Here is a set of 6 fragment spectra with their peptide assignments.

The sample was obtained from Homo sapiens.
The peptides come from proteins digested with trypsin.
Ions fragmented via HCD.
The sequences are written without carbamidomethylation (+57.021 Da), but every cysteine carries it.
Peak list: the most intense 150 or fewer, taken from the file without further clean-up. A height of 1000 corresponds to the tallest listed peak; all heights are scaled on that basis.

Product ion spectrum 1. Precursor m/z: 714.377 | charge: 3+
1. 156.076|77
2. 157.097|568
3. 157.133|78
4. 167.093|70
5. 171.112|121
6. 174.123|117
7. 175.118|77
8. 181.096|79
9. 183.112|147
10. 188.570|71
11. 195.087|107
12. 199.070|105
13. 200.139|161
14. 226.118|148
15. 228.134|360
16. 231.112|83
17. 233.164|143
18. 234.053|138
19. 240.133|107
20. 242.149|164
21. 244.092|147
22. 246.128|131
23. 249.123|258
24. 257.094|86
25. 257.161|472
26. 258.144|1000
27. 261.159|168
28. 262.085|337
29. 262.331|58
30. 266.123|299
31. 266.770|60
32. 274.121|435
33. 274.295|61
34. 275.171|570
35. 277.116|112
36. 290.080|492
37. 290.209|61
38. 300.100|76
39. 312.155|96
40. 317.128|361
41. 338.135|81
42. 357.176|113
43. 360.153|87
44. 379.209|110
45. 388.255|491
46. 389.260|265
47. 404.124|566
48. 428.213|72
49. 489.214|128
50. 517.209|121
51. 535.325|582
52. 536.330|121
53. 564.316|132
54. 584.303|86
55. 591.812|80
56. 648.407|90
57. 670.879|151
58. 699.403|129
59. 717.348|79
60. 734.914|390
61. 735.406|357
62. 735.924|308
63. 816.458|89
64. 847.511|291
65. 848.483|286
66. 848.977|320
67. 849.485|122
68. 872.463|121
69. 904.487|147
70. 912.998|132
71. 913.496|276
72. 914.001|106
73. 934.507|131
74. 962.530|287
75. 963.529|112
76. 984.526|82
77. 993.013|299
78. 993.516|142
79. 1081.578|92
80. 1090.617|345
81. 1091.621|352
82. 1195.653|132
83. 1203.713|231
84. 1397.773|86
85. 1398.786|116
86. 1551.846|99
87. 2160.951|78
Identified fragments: b1+ 157.097, internal GH-CO 167.093, internal GH 195.087, internal NI-CO 200.139, internal NI 228.134, internal IF-CO 233.164, internal QI 242.149, internal EN 244.092, y2-H2O+ 257.161, y2-NH3+ 258.144, internal IF 261.159, internal CE-CO 262.085, internal AGH 266.123, y2+ 275.171, internal CE 290.080, b2+ 317.128, internal ENI 357.176, internal IAGH 379.209, y3+ 388.255, y3+ iso1 389.260, internal CEN 404.124, internal ENIA 428.213, internal CENI 517.209, y4+ 535.325, y4+ iso1 536.330, y5+ 648.407, y11++ 670.879, y12++ 699.403, y13++ 734.914, y7+ 847.511, y15++ 848.483, y15++ iso1 848.977, y15++ iso2 849.485, y16-NH3++ 904.487, y16++ 912.998, y16++ iso1 913.496, y16++ iso2 914.001, y8+ 962.530, y8+ iso1 963.529, y17++ 993.013, y17++ iso1 993.516, y9+ 1090.617, y9+ iso1 1091.621, y10+ 1203.713, y12+ 1397.773, y12+ iso1 1398.786
Peptide: [Carbamyl]-LCENIAGHLKDAQIFIQK (prob. 0.99)

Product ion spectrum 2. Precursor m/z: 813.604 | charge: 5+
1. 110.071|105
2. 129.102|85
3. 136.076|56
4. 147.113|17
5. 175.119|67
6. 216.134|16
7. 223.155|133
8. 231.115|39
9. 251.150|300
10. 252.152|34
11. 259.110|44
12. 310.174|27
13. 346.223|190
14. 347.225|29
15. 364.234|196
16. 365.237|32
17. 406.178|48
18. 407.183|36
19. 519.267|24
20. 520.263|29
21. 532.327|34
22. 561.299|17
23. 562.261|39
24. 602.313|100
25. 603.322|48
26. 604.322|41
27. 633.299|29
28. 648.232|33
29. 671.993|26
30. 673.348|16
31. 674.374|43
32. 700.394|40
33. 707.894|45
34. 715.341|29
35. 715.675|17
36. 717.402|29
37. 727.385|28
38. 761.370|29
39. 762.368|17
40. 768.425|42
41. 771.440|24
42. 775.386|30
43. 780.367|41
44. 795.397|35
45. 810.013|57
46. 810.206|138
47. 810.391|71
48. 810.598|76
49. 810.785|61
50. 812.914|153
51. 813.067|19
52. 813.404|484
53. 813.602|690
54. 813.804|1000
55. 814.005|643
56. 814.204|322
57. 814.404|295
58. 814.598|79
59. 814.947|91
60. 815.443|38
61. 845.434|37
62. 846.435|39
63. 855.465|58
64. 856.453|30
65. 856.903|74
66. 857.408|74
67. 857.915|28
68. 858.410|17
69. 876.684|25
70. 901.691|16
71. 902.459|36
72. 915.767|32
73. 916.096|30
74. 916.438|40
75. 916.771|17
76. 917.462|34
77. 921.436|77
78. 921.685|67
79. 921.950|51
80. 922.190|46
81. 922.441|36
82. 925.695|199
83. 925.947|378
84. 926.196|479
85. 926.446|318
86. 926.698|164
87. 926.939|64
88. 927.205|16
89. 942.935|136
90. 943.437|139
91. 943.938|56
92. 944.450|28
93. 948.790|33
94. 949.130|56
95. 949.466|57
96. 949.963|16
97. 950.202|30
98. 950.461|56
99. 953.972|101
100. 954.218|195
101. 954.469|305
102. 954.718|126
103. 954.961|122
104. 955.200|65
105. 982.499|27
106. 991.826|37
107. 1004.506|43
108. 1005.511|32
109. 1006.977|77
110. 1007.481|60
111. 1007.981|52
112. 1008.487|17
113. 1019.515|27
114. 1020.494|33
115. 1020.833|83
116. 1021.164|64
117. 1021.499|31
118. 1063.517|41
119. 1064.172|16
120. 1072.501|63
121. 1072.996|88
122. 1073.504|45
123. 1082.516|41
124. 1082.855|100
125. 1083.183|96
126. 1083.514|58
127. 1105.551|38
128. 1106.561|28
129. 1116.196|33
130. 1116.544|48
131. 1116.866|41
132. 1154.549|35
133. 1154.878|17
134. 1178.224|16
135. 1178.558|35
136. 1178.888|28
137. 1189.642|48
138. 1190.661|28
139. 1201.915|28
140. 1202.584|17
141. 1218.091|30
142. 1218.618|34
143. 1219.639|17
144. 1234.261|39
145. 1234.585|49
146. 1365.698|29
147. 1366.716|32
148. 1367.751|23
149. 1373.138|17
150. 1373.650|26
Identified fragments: imm. H 110.071, imm. Y 136.076, y1+ 175.119, a2+ 223.155, b2+ 251.150, b2+ iso1 252.152, b3-H2O+ 346.223, b3-H2O+ iso1 347.225, b3+ 364.234, b3+ iso1 365.237, b5+ 532.327, y5+ 562.261, y6+ 633.299, y18+++ 715.341, y18+++ iso1 715.675, b7+ 717.402, y13++ 775.386, y7+ 780.367, precursor-NH3^5 810.013, precursor^5 813.404, precursor^5 iso1 813.602, precursor^5 iso2 813.804, precursor^5 iso3 814.005, y14++ 856.903, y14++ iso1 857.408, y14++ iso2 857.915, y14++ iso3 858.410, y22+++ 915.767, y22+++ iso1 916.096, y22+++ iso2 916.438, y22+++ iso3 916.771, y16++ 942.935, y16++ iso1 943.437, y16++ iso2 943.938, y23+++ 948.790, y23+++ iso1 949.130, y23+++ iso2 949.466, b10+ 1004.506, b10+ iso1 1005.511, y17++ 1006.977, y17++ iso1 1007.481, y17++ iso2 1007.981, y17++ iso3 1008.487, y25+++ 1020.494, y25+++ iso1 1020.833, y25+++ iso2 1021.164, y25+++ iso3 1021.499, y26+++ 1063.517, y18++ 1072.501, y18++ iso1 1072.996, y18++ iso2 1073.504, y27+++ 1082.516, y27+++ iso1 1082.855, y27+++ iso2 1083.183, y27+++ iso3 1083.514, y28+++ 1116.196, y20++ 1218.091, b12+ 1219.639, y22++ 1373.138, y22++ iso1 1373.650
Peptide: HLIPAANTGESKVFYYKMKGDYHRYLAEFATGNDR via the M+1 peak (prob. 0.90)

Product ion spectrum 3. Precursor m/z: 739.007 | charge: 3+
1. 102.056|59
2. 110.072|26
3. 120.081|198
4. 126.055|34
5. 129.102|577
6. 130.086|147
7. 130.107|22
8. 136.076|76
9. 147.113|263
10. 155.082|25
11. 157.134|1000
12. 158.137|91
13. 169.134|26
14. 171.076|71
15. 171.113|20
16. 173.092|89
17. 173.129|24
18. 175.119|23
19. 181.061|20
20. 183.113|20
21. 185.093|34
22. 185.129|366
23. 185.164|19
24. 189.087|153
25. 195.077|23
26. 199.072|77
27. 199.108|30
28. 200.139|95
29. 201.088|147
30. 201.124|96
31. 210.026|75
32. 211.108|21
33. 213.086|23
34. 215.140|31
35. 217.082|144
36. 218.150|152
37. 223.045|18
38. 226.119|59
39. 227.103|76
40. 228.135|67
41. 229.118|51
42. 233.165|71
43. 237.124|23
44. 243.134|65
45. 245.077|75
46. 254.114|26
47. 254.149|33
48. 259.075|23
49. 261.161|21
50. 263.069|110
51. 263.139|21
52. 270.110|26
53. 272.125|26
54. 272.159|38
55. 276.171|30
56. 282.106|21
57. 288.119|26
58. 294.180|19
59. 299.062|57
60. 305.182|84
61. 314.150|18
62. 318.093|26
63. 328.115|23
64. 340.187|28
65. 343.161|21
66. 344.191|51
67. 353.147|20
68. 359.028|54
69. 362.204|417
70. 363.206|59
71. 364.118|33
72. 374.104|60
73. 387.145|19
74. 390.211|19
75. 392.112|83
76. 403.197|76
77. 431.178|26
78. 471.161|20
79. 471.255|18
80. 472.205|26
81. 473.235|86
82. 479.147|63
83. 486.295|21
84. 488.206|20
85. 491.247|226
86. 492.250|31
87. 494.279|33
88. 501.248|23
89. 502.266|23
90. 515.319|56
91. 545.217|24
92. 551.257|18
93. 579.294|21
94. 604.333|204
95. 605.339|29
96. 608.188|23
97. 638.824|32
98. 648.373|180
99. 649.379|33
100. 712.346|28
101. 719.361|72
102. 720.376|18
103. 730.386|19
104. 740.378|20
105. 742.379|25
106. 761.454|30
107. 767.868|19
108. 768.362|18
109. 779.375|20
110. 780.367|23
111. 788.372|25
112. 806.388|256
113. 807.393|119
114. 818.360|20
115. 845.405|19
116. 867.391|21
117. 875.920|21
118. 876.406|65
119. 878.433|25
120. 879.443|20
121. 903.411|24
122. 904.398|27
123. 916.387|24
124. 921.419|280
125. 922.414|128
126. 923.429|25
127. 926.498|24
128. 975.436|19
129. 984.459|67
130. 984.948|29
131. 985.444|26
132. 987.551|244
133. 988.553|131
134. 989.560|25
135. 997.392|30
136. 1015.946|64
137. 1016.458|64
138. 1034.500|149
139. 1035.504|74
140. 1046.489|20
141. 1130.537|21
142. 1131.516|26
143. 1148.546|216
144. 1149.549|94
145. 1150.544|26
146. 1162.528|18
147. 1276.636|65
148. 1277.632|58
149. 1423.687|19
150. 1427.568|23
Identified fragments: imm. E 102.056, imm. F 120.081, y1-H2O+ 129.102, y1-NH3+ 130.086, y1-H2O+ iso1 130.107, y1+ 147.113, a2+ 157.134, a2+ iso1 158.137, y4-NH3++ 173.092, b2+ 185.129, internal SE-CO 189.087, internal SE-H2O 199.072, y2-H2O+ 200.139, y2-NH3+ 201.124, internal IE-CO 215.140, internal SE 217.082, y2+ 218.150, internal NL 228.135, internal LD 229.118, y5-H2O++ 237.124, internal IE 243.134, internal DE 245.077, b3-H2O+ 254.149, internal M[Oxidation]D 263.069, b3+ 272.159, internal FK 276.171, y3+ 305.182, internal DSD 318.093, internal NLD 343.161, y4-H2O+ 344.191, y4+ 362.204, y4+ iso1 363.206, internal SEM[Oxidation] 364.118, internal EM[Oxidation]D-H2O 374.104, internal EM[Oxidation]D 392.112, internal LDSD 431.178, internal KNLD 471.255, y5-H2O+ 473.235, internal SEM[Oxidation]D 479.147, y5+ 491.247, y5+ iso1 492.250, y6+ 604.333, y6+ iso1 605.339, y12++ 638.824, y7+ 719.361, y14-H2O++ 767.868, y8-H2O+ 788.372, y8+ 806.388, y8+ iso1 807.393, y9-H2O+ 903.411, y9-NH3+ 904.398, y9+ 921.419, y18++ 1015.946, y10+ 1034.500, y10+ iso1 1035.504, y11-H2O+ 1130.537, y11-NH3+ 1131.516, y11+ 1148.546, y11+ iso1 1149.549, y11+ iso2 1150.544, y12+ 1276.636, y12+ iso1 1277.632
Peptide: ALSEM[Oxidation]DEFKNLDSDIEGSAK (prob. 0.99)

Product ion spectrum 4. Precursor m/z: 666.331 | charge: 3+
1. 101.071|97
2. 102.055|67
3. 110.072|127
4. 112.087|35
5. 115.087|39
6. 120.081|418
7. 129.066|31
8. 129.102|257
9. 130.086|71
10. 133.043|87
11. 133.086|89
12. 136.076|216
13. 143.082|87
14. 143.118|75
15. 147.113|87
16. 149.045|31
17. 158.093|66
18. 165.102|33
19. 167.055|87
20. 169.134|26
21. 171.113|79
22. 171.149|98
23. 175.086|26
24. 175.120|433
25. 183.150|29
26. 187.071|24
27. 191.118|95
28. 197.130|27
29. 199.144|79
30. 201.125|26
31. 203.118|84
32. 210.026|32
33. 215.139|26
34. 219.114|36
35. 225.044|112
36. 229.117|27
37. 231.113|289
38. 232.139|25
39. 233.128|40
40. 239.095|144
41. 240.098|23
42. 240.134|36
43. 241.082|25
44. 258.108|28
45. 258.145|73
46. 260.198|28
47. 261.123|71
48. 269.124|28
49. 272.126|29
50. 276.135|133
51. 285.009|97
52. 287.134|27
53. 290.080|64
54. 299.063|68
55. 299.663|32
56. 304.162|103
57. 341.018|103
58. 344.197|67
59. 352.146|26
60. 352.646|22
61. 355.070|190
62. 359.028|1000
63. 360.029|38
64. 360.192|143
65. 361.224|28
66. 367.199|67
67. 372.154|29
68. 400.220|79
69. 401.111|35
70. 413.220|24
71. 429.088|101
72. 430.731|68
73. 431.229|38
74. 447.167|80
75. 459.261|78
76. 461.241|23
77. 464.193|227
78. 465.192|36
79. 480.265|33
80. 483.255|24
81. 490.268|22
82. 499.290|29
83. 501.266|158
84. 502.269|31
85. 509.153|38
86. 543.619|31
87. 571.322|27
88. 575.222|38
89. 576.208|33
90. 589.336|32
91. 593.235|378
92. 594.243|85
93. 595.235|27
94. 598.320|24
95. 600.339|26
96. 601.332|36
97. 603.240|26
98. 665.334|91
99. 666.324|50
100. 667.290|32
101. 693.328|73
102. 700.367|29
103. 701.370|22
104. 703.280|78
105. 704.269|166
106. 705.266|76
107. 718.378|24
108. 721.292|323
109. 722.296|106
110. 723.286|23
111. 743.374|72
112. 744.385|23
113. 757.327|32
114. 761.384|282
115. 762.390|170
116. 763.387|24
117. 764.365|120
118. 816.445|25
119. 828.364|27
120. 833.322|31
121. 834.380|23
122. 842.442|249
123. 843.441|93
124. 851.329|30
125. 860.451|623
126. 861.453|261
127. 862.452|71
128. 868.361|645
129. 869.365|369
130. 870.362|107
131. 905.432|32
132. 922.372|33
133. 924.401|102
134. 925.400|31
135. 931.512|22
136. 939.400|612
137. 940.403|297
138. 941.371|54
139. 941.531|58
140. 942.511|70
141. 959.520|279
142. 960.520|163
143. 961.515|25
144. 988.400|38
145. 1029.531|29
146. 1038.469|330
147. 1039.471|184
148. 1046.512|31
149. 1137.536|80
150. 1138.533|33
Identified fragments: imm. Q 101.071, imm. E 102.055, imm. R-NH3 112.087, a2+ 115.087, imm. F 120.081, imm. C(cam) 133.043, imm. Y 136.076, b2+ 143.082, internal VA-CO 143.118, y1-NH3+ 158.093, internal VA 171.113, internal VV-CO 171.149, y1+ 175.120, internal AF-CO 191.118, internal VV 199.144, internal AF 219.114, internal PY-CO 233.128, internal QE-H2O 240.098, internal EK-H2O 240.134, internal QE 258.108, internal EK 258.145, internal PY 261.123, b3+ 272.126, internal FQ 276.135, y2-NH3+ 287.134, internal EC 290.080, b6++ 299.663, y2+ 304.162, y5-H2O++ 352.146, y5-H2O++ iso1 352.646, internal PYV 360.192, b4+ 400.220, b8++ 430.731, b8++ iso1 431.229, y3-NH3+ 447.167, internal PYVV 459.261, internal TPYV 461.241, y3+ 464.193, y3+ iso1 465.192, b9++ 480.265, b5-H2O+ 483.255, internal KTPY 490.268, b5+ 501.266, b5+ iso1 502.269, y4-H2O+ 575.222, y4-NH3+ 576.208, y4+ 593.235, y4+ iso1 594.243, b6+ 598.320, y5-H2O+ 703.280, y5-NH3+ 704.269, y5-NH3+ iso1 705.266, y5+ 721.292, y5+ iso1 722.296, b7-H2O+ 743.374, b7+ 761.384, b7+ iso1 762.390, b7+ iso2 763.387, b8-H2O+ 842.442, b8-H2O+ iso1 843.441, y6-NH3+ 851.329, b8+ 860.451, b8+ iso1 861.453, b8+ iso2 862.452, y6+ 868.361, y6+ iso1 869.365, y6+ iso2 870.362, y7-NH3+ 922.372, y7+ 939.400, y7+ iso1 940.403, b9+ 959.520, b9+ iso1 960.520, y8+ 1038.469, y8+ iso1 1039.471, y9+ 1137.536, y9+ iso1 1138.533
Peptide: AAEKTPYVVVAFQECER (prob. 0.99)

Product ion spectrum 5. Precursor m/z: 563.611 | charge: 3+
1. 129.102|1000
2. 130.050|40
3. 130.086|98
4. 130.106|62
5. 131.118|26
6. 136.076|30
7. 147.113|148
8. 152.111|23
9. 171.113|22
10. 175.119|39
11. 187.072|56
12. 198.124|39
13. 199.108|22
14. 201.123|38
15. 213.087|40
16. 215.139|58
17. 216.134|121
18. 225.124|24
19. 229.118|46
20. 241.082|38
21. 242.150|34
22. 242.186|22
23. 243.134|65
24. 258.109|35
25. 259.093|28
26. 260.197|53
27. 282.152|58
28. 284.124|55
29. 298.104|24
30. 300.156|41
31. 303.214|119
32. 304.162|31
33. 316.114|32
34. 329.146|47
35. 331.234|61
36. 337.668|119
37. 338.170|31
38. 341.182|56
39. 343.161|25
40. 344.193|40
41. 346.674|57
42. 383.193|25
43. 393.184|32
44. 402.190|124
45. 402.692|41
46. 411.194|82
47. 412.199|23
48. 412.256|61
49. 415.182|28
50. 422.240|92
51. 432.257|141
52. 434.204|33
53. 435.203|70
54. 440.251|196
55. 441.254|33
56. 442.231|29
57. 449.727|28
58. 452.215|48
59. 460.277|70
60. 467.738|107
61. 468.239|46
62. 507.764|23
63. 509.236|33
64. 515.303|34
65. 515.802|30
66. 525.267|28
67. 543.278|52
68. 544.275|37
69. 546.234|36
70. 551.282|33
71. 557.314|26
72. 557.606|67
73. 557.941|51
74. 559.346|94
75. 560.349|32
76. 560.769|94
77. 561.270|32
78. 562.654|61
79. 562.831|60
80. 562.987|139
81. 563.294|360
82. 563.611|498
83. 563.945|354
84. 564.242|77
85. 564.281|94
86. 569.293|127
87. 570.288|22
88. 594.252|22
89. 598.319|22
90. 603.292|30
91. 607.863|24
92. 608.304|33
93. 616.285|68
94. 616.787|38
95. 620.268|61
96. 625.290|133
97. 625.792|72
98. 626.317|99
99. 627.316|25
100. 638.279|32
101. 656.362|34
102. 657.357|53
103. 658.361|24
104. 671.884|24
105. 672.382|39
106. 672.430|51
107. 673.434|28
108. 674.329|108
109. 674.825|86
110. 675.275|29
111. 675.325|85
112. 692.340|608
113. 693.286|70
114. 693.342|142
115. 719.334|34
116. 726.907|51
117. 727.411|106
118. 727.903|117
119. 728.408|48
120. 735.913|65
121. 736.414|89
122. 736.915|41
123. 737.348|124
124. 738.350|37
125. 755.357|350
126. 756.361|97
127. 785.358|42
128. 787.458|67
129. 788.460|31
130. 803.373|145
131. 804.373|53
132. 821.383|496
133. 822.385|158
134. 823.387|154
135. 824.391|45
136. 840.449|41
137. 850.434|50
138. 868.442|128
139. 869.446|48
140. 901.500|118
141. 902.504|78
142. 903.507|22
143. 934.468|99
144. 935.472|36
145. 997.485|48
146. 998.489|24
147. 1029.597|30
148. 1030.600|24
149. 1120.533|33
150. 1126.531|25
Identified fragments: y1-H2O+ 129.102, y1-NH3+ 130.086, y1-H2O+ iso1 130.106, y1+ 147.113, y2++ 152.111, internal EG 187.072, internal VE-CO 201.123, b2+ 213.087, internal EL-CO 215.139, internal EL-H2O 225.124, internal VE 229.118, internal EE-H2O 241.082, internal EL 243.134, internal EE 259.093, y4++ 282.152, internal EGE-H2O 298.104, internal GEL 300.156, y2+ 303.214, internal EGE 316.114, y5-H2O++ 337.668, y5-H2O++ iso1 338.170, b3+ 341.182, y5++ 346.674, y6-H2O++ 402.190, y6-H2O++ iso1 402.692, y6++ 411.194, a4+ 412.256, internal VEGE 415.182, b4-H2O+ 422.240, y3+ 432.257, b4+ 440.251, b4+ iso1 441.254, y7++ 467.738, y7++ iso1 468.239, internal EMER 546.234, b5-H2O+ 551.282, precursor-H2O+++ 557.606, precursor-H2O+++ iso1 557.941, y9++ 560.769, y9++ iso1 561.270, precursor+++ 563.611, precursor+++ iso1 563.945, precursor+++ iso2 564.281, b5+ 569.293, a6+ 598.319, b6-H2O+ 608.304, y10-H2O++ 616.285, y10-H2O++ iso1 616.787, y10++ 625.290, y10++ iso1 625.792, b6+ 626.317, b6+ iso1 627.316, y5-H2O+ 674.329, y5+ 692.340, y5+ iso1 693.342, b7-H2O+ 737.348, b7-H2O+ iso1 738.350, b7+ 755.357, b7+ iso1 756.361, y6-H2O+ 803.373, y6-H2O+ iso1 804.373, y6+ 821.383, y6+ iso1 822.385, y6+ iso2 823.387, y6+ iso3 824.391, a8+ 840.449, b8-H2O+ 850.434, b8+ 868.442, b8+ iso1 869.446, y7+ 934.468, y7+ iso1 935.472, b9+ 997.485, b9+ iso1 998.489, y9+ 1120.533, b10+ 1126.531
Peptide: [Gln->pyro-Glu]-QTKVEGELEEMERK (prob. 0.99)

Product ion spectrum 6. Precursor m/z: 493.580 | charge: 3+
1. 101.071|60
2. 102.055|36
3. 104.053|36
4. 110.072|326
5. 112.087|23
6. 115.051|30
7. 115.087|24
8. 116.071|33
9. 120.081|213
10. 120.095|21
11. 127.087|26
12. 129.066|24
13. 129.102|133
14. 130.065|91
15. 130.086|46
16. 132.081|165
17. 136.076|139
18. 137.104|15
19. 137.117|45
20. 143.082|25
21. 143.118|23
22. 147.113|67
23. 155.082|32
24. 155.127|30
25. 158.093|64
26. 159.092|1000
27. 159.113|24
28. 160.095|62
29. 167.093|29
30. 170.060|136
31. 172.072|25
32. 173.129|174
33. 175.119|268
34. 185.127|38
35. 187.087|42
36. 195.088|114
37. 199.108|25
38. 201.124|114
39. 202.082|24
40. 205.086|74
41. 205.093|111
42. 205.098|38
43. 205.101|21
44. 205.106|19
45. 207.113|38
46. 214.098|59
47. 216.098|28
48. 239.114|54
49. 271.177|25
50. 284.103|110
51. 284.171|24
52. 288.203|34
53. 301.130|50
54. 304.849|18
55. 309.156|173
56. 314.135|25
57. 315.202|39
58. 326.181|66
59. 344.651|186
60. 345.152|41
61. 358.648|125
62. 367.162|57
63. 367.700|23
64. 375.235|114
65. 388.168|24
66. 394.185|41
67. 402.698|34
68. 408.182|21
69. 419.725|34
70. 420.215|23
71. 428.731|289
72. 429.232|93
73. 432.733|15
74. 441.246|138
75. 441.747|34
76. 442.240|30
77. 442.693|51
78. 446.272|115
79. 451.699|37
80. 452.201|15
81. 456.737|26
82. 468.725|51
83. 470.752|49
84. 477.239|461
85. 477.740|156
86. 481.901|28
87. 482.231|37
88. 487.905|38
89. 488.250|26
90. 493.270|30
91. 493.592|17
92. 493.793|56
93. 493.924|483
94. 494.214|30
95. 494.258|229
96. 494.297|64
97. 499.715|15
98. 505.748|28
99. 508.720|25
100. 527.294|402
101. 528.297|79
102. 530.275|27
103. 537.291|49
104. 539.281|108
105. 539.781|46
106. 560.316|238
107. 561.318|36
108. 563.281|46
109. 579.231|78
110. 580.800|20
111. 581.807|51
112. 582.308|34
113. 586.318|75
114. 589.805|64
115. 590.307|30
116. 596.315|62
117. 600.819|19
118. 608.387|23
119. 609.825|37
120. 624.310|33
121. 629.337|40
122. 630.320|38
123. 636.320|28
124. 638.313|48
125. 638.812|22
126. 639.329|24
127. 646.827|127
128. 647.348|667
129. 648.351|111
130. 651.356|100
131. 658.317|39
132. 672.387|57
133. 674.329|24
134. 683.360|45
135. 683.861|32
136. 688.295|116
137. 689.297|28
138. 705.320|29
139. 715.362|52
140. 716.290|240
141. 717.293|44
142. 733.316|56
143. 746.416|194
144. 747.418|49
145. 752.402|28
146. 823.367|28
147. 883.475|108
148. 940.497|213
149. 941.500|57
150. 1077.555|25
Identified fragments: imm. H 110.072, imm. R-NH3 112.087, y1-NH3+ 158.093, imm. W 159.092, imm. W iso1 160.095, internal HG-CO 167.093, internal SI-CO 173.129, y1+ 175.119, internal HG 195.088, internal SI 201.124, internal SN 202.082, internal NT 216.098, internal TH 239.114, y2-NH3+ 271.177, b2-NH3+ 284.103, y2+ 288.203, b2+ 301.130, b6-NH3++ 358.648, b6++ 367.162, y3+ 375.235, b7-NH3++ 408.182, y8++ 442.240, y4+ 446.272, b8-NH3++ 451.699, b8-NH3++ iso1 452.201, y9++ 470.752, precursor-NH3+++ 487.905, b9-NH3++ 508.720, y10-H2O++ 530.275, y10++ 539.281, y10++ iso1 539.781, y5+ 560.316, y5+ iso1 561.318, b5-NH3+ 579.231, y11-H2O++ 580.800, y11++ 589.805, y11++ iso1 590.307, y6-H2O+ 629.337, y6-NH3+ 630.320, y12-NH3++ 638.313, y12-NH3++ iso1 638.812, y12++ 646.827, y6+ 647.348, y6+ iso1 648.351, a6+ 705.320, b6-NH3+ 716.290, b6-NH3+ iso1 717.293, b6+ 733.316, y7+ 746.416, y7+ iso1 747.418, y8+ 883.475, y9+ 940.497, y9+ iso1 941.500, y10+ 1077.555
Peptide: WNTHGHVSNASIR (prob. 0.99)